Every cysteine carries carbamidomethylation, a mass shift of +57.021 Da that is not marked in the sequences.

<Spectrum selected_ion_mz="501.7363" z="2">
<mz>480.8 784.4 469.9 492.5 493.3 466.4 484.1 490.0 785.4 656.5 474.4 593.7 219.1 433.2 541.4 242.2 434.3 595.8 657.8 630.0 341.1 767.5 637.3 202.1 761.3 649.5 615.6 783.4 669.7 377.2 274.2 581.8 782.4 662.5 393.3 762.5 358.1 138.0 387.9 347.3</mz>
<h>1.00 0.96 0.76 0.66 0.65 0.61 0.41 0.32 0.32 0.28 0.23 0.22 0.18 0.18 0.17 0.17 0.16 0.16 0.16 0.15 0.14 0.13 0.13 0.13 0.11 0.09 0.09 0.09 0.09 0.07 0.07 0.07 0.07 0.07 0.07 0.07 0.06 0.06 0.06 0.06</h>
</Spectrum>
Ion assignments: 138.0 (y1-NH3), 219.1 (b2), 242.2 (y2), 341.1 (y3), 347.3 (b3), 466.4 (y8 2+), 492.5 (precursor-H2O 2+), 541.4 (y5), 656.5 (y6), 761.3 (b7), 767.5 (y7-NH3), 784.4 (y7), 785.4 (y7 isotope)
Potential peptides:
1. AM[Oxidation]QDAEVSK[Label:13C(6)15N(2)]	99%
Formula: C33[13C]6H67N9[15N]2O17S | Monoisotopic mass: 1001.4579 Da | Explained intensity: 41% | Residues the ladder does not order: A5-E6, S8-K9

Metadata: The origin of the sample is Homo sapiens. Sample details: strain: HEK293 Flp-In T-REx; material: GFP-Trap immunoprecipitate from whole-cell extract; treatment: doxycycline induction of GFP-tagged bait; time: 3 h induction; extract: SDS-PAGE gel slices, in-gel trypsin digest; mixed silac conditions: parental control cells (light), GFP-NHP2 (medium), GFP-GAR1 (heavy). Enzyme used for proteolysis: trypsin. The mass spectrometer used for acquisition was LTQ Orbitrap Elite. The fragment scans are low resolution (about ±0.5 m/z).